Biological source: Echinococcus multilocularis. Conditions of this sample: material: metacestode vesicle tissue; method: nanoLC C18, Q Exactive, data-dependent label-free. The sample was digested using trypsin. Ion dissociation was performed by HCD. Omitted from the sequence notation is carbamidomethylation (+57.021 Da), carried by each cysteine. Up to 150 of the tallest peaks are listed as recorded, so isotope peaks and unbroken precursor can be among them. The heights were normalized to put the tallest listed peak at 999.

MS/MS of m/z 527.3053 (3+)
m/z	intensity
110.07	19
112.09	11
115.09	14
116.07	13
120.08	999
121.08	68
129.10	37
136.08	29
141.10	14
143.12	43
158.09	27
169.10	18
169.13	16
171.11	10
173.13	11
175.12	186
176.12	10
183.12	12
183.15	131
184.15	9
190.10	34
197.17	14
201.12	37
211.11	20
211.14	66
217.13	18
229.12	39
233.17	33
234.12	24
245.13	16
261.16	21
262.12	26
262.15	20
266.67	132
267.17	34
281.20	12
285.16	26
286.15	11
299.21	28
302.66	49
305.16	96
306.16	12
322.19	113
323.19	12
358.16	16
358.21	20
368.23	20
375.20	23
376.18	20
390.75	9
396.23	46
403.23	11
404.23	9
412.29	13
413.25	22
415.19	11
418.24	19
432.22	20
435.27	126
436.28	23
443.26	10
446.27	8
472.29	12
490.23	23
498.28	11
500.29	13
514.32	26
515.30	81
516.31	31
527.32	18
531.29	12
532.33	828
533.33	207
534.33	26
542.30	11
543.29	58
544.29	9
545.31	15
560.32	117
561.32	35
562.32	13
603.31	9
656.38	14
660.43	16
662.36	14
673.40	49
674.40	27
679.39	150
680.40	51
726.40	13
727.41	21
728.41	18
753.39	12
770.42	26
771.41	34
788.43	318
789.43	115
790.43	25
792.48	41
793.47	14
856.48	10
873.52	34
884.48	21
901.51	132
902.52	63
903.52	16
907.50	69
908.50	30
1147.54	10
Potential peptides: {"KGINFLDIFPIFR": "99%"}
Modified residues: none
Calculated mass: 1578.8922 Da
Cleavages seen: 10 of 12
From protein: Adenine phosphoribosyltransferase (EmuJ_000069100, A0A087VXC3)
Residues: 22-34
Measured neutral mass: 1578.894 Da
Stretches of unproven order: K1-I3
Assignments: 112.09 imm(R-NH3), 120.08 imm(F), 121.08 imm(F) isotope, 141.10 b3-H2O++, 143.12 int. GI-CO, 158.09 y1-NH3+, 169.10 b2-NH3+, 171.11 int. GI, 175.12 y1+, 176.12 y1+ isotope, 183.15 int. PI-CO, 184.15 int. PI-CO isotope, 201.12 int. LD-CO, 211.14 int. PI, 217.13 int. FP-CO, 229.12 int. LD, 233.17 int. FL-CO, 234.12 int. NF-CO, 245.13 int. FP, 261.16 int. FL, 262.12 int. NF, 266.67 y4++, 267.17 y4++ isotope, 281.20 b3-H2O+, 285.16 int. GIN, 299.21 b3+, 305.16 y2-NH3+, 306.16 y2-NH3+ isotope, 322.19 y2+, 323.19 y2+ isotope, 358.21 int. IFP, 375.20 int. INF, 376.18 int. FLD, 396.23 b4-NH3+, 413.25 b4+, 418.24 y3-NH3+, 432.22 int. GINF, 435.27 y3+, 436.28 y3+ isotope, 490.23 int. NFLD, 514.32 y4-H2O+, 515.30 y4-NH3+, 516.31 y4-NH3+ isotope, 532.33 y4+, 533.33 y4+ isotope, 534.33 y4+ 2nd isotope, 542.30 b5-H2O+, 543.29 b5-NH3+, 544.29 b5-NH3+ isotope, 560.32 b5+, 561.32 b5+ isotope, 562.32 b5+ 2nd isotope, 656.38 b6-NH3+, 662.36 y5-NH3+, 673.40 b6+, 674.40 b6+ isotope, 679.39 y5+, 680.40 y5+ isotope, 770.42 b7-H2O+, 771.41 b7-NH3+, 788.43 b7+, 789.43 b7+ isotope, 790.43 b7+ 2nd isotope, 792.48 y6+, 873.52 a8+, 901.51 b8+, 902.52 b8+ isotope, 903.52 b8+ 2nd isotope, 907.50 y7+, 908.50 y7+ isotope